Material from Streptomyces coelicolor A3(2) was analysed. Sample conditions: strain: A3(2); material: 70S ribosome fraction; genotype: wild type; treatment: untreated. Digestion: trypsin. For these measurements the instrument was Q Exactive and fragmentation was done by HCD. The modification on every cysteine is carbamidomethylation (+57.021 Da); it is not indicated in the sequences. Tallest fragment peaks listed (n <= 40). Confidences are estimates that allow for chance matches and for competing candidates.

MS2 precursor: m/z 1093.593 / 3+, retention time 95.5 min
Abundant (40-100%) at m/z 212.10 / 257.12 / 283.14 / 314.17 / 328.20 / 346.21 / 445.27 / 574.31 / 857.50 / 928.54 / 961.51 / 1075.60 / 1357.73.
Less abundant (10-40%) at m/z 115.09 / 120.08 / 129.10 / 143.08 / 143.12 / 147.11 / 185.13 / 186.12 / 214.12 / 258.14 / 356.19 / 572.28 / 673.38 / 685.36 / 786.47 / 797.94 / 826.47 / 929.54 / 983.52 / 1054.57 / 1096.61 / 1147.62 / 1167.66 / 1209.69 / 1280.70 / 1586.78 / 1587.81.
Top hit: AANVEVDRKILAELAVNDPNAFAALVEVAQK [99%]
Mods: none; Molecular formula: C145H240N40O46; Theoretical neutral mass: 3277.7670 Da; Share of listed intensity explained: 87%; Cleavages seen: 16 of 30; Protein match: Large ribosomal subunit protein bL20 (rplT, O88058); Measured neutral mass: 3277.757 Da
Peak annotations: 147.11 y1, 346.21 y3, 445.27 y4, 574.31 y5, 673.38 y6, 786.47 y7, 857.50 y8, 928.54 y9, 1075.60 y10, 1357.73 y13, 143.08 b2, 257.12 b3, 356.19 b4, 983.52 b9, 1096.61 b10, 1209.69 b11, 961.51 b18++, 129.10 y1-H2O, 258.14 y2-NH3, 328.20 y3-H2O, 115.09 a2, 185.13 internal LA, 186.12 internal NV-CO, 212.10 internal PN, 214.12 internal NV, 283.14 internal PNA, 314.17 internal LAE, 572.28 internal PNAFAA, 120.08 imm(F)